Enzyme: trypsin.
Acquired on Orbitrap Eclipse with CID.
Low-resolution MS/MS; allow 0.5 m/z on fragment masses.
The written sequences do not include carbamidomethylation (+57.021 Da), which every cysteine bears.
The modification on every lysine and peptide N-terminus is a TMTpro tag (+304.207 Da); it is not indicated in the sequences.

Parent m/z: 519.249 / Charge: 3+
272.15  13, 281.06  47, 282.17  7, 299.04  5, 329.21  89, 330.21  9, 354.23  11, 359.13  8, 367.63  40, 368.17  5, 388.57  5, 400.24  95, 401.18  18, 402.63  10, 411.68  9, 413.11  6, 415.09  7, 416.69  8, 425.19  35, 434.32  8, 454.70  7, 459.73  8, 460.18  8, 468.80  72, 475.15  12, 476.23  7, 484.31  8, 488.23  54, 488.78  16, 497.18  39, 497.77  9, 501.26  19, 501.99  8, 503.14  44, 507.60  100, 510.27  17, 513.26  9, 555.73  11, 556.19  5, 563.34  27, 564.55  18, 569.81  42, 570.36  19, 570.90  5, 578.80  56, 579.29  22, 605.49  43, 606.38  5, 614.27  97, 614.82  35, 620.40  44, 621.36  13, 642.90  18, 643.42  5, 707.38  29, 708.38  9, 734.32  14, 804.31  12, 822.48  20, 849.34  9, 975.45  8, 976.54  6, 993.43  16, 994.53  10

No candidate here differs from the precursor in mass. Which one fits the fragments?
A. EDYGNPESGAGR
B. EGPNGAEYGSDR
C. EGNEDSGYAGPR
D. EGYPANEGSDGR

Answer: C, EGNEDSGYAGPR.

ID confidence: secure
Peak labels: 272.15 (y2+), 329.21 (y3+), 400.24 (y4+), 563.34 (y5+), 620.40 (y6+), 707.38 (y7+), 354.23 (y7++), 822.48 (y8+), 411.68 (y8++), 434.32 (b1+), 734.32 (b4+), 849.34 (b5+), 468.80 (b6++), 993.43 (b7+), 497.18 (b7++), 578.80 (b8++), 614.27 (b9++), 642.90 (b10++), 459.73 (b6-H2O++), 975.45 (b7-H2O+), 488.23 (b7-H2O++), 569.81 (b8-H2O++), 605.49 (b9-H2O++ or b3+), 513.26 (prec-H2O+++), 401.18 (y4+ isotope), 621.36 (y6+ isotope), 708.38 (y7+ isotope), 976.54 (b7-H2O+ isotope), 994.53 (b7+ isotope)